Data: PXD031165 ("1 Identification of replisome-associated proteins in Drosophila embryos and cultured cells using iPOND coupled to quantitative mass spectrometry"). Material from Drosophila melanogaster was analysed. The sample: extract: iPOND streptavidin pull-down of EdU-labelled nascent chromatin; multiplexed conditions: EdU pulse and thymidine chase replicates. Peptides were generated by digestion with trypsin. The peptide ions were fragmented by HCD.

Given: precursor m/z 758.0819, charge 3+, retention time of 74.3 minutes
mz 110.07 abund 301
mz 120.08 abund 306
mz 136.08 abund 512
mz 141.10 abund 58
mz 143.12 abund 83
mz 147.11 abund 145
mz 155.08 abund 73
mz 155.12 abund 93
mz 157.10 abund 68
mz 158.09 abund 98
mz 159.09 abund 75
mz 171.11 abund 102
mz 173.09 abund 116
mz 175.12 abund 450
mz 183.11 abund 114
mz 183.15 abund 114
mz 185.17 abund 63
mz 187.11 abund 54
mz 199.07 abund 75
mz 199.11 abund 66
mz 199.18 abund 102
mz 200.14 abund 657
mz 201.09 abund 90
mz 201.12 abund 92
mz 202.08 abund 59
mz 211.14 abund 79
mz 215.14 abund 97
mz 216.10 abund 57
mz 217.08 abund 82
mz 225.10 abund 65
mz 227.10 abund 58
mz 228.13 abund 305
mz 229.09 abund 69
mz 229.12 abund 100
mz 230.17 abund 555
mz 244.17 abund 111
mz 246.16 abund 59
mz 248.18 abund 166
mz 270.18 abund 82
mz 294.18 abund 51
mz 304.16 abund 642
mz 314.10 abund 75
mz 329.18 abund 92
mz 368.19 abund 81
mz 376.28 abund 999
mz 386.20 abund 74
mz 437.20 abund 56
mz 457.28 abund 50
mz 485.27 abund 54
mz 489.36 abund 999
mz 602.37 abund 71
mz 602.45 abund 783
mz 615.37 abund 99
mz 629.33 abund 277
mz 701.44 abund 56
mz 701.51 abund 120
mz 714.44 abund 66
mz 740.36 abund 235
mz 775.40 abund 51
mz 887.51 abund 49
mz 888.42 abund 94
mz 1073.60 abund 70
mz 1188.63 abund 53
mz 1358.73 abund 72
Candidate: NITGVSNNGGVDDTGLGVLIK(tmt) (very likely)
Modified residues: a TMT 6/10/11-plex tag on K21 | Order not fixed by the main ion series: N1-I2, S6-G17
Peak annotations:
m/z 489.36: y_2+
m/z 376.28: y_1+
m/z 602.45: y_3+
m/z 200.14: a_2+
m/z 230.17: cleaved tag
m/z 228.13: b_2+
m/z 701.51: y_4+
m/z 329.18: b_3+
m/z 270.18: int LGV
m/z 368.19: b_4-H2O+
m/z 386.20: b_4+
m/z 229.09: int NGG
m/z 485.27: b_5+
m/z 457.28: a_5+